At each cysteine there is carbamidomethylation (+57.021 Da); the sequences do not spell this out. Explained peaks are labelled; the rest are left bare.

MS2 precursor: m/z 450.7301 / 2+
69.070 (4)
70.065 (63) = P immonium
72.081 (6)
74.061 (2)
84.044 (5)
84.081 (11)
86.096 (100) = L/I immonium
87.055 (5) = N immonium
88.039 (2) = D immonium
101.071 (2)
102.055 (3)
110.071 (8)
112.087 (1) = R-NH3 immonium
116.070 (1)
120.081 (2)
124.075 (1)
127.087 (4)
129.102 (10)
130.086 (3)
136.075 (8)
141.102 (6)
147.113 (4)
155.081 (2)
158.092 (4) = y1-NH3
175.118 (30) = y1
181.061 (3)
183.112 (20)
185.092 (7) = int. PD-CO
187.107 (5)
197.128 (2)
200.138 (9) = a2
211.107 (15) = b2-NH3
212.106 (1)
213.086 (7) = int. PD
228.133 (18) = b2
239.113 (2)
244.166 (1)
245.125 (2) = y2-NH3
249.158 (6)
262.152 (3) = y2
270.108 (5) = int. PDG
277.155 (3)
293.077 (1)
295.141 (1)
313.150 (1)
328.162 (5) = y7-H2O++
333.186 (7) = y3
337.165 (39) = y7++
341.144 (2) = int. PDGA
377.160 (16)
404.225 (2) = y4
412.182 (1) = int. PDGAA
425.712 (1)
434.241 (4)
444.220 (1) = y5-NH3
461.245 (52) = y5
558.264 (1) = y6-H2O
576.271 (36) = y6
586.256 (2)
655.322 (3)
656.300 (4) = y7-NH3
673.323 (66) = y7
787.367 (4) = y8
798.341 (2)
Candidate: INPDGAASR
Conf.: very high
Explained intensity: 76% | Source protein: SCRIB (MEDL_5101, A0A8S3Q6B9) | Species: Mytilus edulis

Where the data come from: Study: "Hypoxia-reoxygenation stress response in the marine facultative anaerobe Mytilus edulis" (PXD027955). Organism: Mytilus edulis. Sample conditions: material: digestive gland mitochondria; extract: phosphoprotein enrichment; treatment: normoxic control. Digestion: trypsin. Acquisition instrument: Q Exactive.